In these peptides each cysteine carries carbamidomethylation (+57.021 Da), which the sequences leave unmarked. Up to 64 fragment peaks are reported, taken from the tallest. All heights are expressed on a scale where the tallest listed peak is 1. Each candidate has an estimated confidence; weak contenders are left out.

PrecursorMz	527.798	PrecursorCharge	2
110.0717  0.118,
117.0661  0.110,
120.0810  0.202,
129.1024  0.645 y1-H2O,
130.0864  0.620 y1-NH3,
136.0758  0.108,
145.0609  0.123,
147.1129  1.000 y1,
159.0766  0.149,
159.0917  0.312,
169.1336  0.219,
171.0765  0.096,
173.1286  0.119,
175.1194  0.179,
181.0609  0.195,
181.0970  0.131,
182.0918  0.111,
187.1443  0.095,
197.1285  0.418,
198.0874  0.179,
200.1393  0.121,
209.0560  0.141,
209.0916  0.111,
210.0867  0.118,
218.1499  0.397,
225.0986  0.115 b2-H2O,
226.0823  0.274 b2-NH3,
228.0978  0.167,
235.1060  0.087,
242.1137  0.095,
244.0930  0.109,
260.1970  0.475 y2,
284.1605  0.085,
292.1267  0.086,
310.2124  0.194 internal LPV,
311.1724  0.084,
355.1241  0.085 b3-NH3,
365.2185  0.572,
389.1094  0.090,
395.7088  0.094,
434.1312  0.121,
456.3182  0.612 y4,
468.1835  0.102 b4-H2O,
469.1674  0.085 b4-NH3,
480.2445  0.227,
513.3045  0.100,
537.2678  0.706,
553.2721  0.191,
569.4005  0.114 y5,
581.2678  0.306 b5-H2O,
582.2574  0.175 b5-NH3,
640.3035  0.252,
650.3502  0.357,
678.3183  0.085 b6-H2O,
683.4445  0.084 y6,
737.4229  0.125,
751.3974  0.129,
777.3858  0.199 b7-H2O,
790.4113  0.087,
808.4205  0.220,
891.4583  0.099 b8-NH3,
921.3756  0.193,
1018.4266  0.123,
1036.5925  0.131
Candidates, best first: {"QNENLPVIK": "99%"}
Backbone bonds with an ion: 5 of 8 | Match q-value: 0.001 | Organism: Spodoptera frugiperda | Neutral mass: 1053.581 Da

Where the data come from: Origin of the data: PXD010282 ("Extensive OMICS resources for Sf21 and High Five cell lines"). The study's record names Spodoptera frugiperda and Trichoplusia ni. Conditions of this sample: strain: Sf21; material: cells; extract: tryptic peptides, high pH reversed-phase prefractionated; method: MaxQuant Andromeda peak list, HCD FTMS. Enzyme used for proteolysis: trypsin. These are deconvoluted peaks, so an ion of higher charge, the precursor included, can appear at its 1+ m/z.